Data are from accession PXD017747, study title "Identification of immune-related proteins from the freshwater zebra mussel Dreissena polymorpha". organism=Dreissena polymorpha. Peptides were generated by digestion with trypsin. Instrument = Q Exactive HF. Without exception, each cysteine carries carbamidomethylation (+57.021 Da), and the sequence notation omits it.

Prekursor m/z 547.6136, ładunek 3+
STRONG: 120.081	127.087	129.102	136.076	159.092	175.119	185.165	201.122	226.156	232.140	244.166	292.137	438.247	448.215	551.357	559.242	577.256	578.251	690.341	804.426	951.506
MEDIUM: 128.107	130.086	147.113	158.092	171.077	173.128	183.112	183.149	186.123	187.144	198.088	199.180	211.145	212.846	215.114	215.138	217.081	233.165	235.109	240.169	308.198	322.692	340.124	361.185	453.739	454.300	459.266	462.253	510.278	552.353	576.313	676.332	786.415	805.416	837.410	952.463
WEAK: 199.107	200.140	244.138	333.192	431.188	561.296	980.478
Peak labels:
175.119  y1 +R
232.140  y2 +G
361.185  y3 +E
448.215  y4 +S
577.256  y5 +E
690.341  y6 +L
837.410  y7 +F
186.123  b2 +KG
333.192  b3 +F
576.313  b5 +KD
804.426  b7 +ID
158.092  y1-NH3
215.114  y2-NH3
431.188  y4-NH3
559.242  y5-H2O
786.415  b7-H2O
217.081  int. ES
120.081  F immonium
Candidate: KGFKDIDFLESEGR
Confidence: firm, 99%
Chemical formula: C73H113N19O24
Intensity explained: 41%
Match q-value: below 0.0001
Source protein: Hydroxylamine reductase (DPMN_015673, A0A9D4S3U6)
Species: Dreissena polymorpha
Precursor neutral mass: 1639.819 Da
Stretches of unproven order: K1-G2, K4-D5, I6-D7